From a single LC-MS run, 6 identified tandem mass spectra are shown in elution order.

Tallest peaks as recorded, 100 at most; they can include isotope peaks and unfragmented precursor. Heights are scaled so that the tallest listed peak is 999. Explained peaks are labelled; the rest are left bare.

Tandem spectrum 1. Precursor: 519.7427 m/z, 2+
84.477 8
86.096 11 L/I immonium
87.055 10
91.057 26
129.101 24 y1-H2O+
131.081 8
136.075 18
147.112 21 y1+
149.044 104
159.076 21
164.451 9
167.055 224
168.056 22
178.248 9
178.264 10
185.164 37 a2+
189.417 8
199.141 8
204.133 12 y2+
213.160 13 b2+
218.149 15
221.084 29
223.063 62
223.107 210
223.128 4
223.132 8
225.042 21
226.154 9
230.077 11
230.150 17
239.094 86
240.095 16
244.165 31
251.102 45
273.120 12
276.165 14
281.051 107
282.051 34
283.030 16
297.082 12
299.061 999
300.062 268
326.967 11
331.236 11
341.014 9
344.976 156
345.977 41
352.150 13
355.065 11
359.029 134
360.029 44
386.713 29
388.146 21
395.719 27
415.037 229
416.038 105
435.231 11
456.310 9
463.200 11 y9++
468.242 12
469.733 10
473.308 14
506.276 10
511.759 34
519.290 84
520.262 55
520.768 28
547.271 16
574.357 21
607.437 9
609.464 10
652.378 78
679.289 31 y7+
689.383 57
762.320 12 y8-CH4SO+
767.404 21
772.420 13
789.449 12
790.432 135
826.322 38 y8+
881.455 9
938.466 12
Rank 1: LVM[+15.9949]SGSEDGK
Estimated confidence: 0.90
Chemical formula: C41H71N11O18S | Explained intensity: 5% | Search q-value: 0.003
Apparently also in the isolation window: TGNDPSHIAK/2 at m/z 520.26, with b2+ 159.076, y2+ 218.149, b3+ 273.120, y3+ 331.236, b4+ 388.146, y6+ 652.378, y7+ 767.404, y9+ 938.466

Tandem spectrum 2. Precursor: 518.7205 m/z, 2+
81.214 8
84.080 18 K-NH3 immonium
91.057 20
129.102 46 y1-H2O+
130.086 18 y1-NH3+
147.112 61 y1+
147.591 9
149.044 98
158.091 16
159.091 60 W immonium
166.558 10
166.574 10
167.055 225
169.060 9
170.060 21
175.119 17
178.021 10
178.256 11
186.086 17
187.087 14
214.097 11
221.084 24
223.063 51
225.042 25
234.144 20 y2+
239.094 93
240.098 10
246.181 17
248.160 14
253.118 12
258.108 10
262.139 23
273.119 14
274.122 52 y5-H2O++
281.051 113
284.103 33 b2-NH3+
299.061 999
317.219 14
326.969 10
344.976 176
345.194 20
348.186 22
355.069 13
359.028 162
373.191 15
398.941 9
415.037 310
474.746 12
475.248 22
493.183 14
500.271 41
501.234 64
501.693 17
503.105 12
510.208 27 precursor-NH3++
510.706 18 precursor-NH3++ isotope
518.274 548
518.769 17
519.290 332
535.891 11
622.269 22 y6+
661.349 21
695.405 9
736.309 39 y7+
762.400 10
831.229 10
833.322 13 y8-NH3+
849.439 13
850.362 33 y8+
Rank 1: WNNGSDESK
Estimated confidence: 0.90
Chemical formula: C42H61N13O18 | Explained intensity: 11% | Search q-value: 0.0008

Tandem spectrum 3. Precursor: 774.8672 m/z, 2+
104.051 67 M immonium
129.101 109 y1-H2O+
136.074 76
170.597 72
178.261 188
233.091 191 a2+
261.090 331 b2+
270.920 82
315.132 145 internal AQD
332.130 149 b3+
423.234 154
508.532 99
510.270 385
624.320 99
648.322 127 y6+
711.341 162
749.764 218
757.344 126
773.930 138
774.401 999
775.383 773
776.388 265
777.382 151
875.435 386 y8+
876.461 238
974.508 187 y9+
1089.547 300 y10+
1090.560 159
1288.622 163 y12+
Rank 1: MEAQDVVQDDALSK
Estimated confidence: 0.90
Chemical formula: C63H105N17O26S | Explained intensity: 33% | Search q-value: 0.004

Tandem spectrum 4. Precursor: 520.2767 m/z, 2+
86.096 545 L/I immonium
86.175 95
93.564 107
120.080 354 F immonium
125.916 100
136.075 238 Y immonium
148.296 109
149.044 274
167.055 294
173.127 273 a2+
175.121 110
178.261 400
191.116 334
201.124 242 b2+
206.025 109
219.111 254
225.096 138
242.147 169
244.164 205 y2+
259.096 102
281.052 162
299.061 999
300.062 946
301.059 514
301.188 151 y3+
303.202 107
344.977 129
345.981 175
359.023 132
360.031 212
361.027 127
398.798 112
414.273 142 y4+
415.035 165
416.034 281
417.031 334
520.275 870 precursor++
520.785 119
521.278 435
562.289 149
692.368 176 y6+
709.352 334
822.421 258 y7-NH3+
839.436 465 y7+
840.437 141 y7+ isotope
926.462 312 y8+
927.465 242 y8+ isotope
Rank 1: LSFYDLGPK
Estimated confidence: 0.99
Chemical formula: C50H74N10O14 | Explained intensity: 37% | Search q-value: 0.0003

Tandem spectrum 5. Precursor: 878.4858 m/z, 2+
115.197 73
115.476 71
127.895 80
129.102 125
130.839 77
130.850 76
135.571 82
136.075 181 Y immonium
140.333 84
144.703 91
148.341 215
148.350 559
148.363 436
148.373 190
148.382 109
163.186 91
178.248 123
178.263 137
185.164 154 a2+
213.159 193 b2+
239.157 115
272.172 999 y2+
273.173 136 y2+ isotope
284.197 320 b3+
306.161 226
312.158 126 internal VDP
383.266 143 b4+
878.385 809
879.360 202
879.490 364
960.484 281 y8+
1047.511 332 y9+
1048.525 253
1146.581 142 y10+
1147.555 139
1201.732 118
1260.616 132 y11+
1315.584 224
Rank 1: LVAVLNVSPVYDVDPR
Estimated confidence: 0.99
Chemical formula: C80H130N20O24 | Explained intensity: 38% | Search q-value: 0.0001

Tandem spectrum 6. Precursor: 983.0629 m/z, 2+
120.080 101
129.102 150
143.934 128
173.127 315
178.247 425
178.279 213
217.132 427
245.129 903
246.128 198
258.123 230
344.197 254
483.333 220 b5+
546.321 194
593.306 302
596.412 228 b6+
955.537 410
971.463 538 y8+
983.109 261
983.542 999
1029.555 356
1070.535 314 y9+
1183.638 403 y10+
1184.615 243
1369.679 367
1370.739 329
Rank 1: KLGALIWLVPEDINEVR
Estimated confidence: 0.90
Chemical formula: C91H149N23O25 | Explained intensity: 20% | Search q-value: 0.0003

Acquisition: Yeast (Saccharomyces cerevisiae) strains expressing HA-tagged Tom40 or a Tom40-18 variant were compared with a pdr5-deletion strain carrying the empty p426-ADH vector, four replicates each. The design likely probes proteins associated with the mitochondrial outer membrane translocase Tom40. Sample details: organism: Saccharomyces cerevisiae. Digestion enzyme: trypsin. Frag. method: HCD.